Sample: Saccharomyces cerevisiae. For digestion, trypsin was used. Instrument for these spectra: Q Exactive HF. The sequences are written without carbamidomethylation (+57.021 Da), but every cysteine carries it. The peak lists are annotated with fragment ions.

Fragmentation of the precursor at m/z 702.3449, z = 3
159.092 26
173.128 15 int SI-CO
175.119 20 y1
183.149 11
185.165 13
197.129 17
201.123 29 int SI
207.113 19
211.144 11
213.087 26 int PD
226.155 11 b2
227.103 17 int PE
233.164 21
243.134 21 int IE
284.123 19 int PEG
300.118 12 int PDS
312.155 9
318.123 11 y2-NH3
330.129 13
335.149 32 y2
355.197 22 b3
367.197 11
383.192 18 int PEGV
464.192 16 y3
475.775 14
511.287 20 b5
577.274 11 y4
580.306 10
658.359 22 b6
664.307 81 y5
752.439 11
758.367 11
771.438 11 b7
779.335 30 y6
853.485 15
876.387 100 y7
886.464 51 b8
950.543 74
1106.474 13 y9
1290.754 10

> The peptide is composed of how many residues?
It contains 18 residues.

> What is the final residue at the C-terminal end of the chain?
Arginine, i.e. R.

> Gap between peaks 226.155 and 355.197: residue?
The difference is 129.042, which corresponds to glutamate (E), residue mass 129.043.

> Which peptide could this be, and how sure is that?
KPEGVFLDITEPDSIECR (99%)

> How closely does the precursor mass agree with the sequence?
Theoretical m/z = 702.3455, thus error = -0.9 ppm.

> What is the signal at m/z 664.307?
The ion y5 accounts for m/z 664.307: the last 5 residues (SIECR), charge 1+.